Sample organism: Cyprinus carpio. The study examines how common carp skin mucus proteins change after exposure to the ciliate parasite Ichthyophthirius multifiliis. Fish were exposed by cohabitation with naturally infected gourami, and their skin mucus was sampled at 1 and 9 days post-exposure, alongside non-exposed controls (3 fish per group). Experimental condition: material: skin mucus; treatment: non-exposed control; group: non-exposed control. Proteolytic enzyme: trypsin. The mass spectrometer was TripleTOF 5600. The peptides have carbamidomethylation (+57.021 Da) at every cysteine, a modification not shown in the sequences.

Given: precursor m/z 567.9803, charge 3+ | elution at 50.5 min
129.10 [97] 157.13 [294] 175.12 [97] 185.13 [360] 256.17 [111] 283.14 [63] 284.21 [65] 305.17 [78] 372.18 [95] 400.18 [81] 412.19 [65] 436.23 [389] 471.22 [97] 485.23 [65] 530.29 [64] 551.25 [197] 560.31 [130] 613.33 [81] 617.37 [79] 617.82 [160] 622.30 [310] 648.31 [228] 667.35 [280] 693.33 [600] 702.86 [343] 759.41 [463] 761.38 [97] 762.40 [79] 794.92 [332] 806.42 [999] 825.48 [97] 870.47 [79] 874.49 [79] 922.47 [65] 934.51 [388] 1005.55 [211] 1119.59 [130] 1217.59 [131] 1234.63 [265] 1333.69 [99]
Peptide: IALAVDNAKLAADNFR (prob. 0.99)
Error: -1.1 ppm
Share of listed intensity explained: 80%
Bonds covered: 14 of 15
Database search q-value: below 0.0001
Observed mass: 1700.919 Da
Marked peaks: 175.12 is y1; 436.23 is y3; 551.25 is y4; 622.30 is y5; 693.33 is y6; 806.42 is y7; 934.51 is y8; 1005.55 is y9; 1119.59 is y10; 560.31 is y10(2+); 1234.63 is y11; 617.82 is y11(2+); 1333.69 is y12; 667.35 is y12(2+); 702.86 is y13(2+); 759.41 is y14(2+); 794.92 is y15(2+); 185.13 is b2; 305.17 is y2-NH3; 1217.59 is y11-NH3; 157.13 is a2; 400.18 is int. AVDN